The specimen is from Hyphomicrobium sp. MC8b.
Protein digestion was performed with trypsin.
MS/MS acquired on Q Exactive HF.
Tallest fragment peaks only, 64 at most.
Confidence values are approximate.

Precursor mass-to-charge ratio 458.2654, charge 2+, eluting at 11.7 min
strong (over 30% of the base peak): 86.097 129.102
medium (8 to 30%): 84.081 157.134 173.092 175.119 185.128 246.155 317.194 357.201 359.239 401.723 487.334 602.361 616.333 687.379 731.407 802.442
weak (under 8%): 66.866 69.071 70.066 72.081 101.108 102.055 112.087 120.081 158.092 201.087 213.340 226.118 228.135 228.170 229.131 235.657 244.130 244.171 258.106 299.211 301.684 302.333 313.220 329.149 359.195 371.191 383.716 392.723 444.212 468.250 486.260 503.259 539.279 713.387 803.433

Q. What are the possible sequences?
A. IAEDKIAR
Posterior probability: 99%

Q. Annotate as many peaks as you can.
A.
86.097	immonium L/I
157.134	a2+
487.334	y4+
175.119	y1+
802.442	y7+
602.361	y5+
185.128	b2+
84.081	immonium K-NH3
731.407	y6+
359.239	y3+
357.201	y6-H2O++
401.723	y7++
173.092	internal-AE-CO
246.155	y2+
201.087	internal-AE
301.684	y5++
102.055	immonium E
158.092	y1-NH3+
112.087	immonium R-NH3
229.131	y2-NH3+
244.130	internal-DK
101.108	immonium K
235.657	y4-NH3++
539.279	b5-H2O+
713.387	y6-H2O+
392.723	y7-H2O++
244.171	y4++

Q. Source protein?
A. ATP synthase subunit b (atpF, A0A1I7NQB5, Hyphomicrobium facile), residues 106 to 113.

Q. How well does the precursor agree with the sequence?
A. The calculated m/z is 458.2665, so the error is -2.5 ppm.